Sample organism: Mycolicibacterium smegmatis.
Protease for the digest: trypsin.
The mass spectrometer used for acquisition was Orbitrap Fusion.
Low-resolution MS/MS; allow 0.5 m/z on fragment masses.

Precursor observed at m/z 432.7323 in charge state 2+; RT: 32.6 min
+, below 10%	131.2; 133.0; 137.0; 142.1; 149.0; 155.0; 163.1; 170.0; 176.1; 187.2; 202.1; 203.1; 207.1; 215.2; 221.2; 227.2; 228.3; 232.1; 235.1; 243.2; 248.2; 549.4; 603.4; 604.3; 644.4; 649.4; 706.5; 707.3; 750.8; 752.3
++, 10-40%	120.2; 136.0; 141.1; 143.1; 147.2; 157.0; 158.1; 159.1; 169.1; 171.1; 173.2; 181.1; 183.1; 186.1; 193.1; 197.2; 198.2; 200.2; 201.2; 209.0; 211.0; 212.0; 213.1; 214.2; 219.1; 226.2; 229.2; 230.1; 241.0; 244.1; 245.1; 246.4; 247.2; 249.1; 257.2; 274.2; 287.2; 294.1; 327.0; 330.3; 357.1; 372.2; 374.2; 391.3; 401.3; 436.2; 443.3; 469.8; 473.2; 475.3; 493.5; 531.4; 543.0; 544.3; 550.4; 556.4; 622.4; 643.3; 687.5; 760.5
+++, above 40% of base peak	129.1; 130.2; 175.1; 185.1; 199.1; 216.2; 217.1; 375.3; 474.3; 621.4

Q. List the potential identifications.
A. NEFVTVR 0.99

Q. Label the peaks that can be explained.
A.
* 175.1 = y1
* 216.2 = a2
* 226.2 = b2-H2O
* 244.1 = b2
* 257.2 = y2-NH3
* 274.2 = y2
* 374.2 = b3-NH3
* 375.3 = y3
* 391.3 = b3
* 473.2 = b4-NH3
* 474.3 = y4
* 475.3 = y4 iso1
* 603.4 = y5-H2O
* 604.3 = y5-NH3
* 621.4 = y5
* 622.4 = y5 iso1